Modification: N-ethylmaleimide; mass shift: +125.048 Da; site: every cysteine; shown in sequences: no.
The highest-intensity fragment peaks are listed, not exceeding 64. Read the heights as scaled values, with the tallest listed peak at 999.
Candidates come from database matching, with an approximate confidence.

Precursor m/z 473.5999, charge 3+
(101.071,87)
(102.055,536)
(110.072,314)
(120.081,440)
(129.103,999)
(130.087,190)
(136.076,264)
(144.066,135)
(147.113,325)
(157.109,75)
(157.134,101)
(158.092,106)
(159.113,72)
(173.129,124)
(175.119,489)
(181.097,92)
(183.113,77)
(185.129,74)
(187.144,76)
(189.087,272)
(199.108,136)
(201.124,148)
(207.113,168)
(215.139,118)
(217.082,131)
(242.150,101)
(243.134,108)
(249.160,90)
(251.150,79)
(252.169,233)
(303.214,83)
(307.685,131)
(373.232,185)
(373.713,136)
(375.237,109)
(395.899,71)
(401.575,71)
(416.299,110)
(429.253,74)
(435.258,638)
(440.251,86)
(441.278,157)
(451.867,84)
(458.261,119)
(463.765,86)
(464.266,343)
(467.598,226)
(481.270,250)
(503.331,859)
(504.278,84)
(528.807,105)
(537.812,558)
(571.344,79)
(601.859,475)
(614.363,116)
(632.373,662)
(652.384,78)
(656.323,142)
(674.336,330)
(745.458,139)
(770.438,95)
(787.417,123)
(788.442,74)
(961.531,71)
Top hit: DTKLSELESLRK (very high)
Formula: C60H107N17O22
Mass error: +0.1 ppm
Protein match: DNA topoisomerase 2 (Top2, P15348)
Position in protein: 1147-1158
Precursor neutral mass: 1417.778 Da
Residues whose order the peaks leave open: S5-E6
Assigned peaks:
129.10 → y1-H2O
503.33 → y4
632.37 → y5
435.26 → y11+++
537.81 → y9++
102.06 → immonium E
601.86 → y10++
674.34 → b6
147.11 → y1
189.09 → a2
481.27 → y8++
252.17 → y4++
467.60 → parent-H2O+++
130.09 → y1-NH3
373.23 → y6++
201.12 → internal LS
656.32 → b6-H2O
745.46 → y6
307.69 → y5-H2O++
217.08 → b2
173.13 → internal LS-CO
787.42 → b7
458.26 → b4
215.14 → internal EL-CO
614.36 → y5-H2O
416.30 → y3
243.13 → internal EL
528.81 → y9-H2O++
440.25 → b4-H2O
303.21 → y2
652.38 → y11++
183.11 → internal LS-H2O
961.53 → y8
401.58 → y10+++

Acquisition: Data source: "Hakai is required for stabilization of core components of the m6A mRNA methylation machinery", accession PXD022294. This sample is of Drosophila melanogaster origin. Sample details: strain: S2R+; material: cells; genotype: control knockdown (lacZ dsRNA). Enzyme used for proteolysis: trypsin. Instrument used: Q Exactive Plus. Fragmentation used: HCD.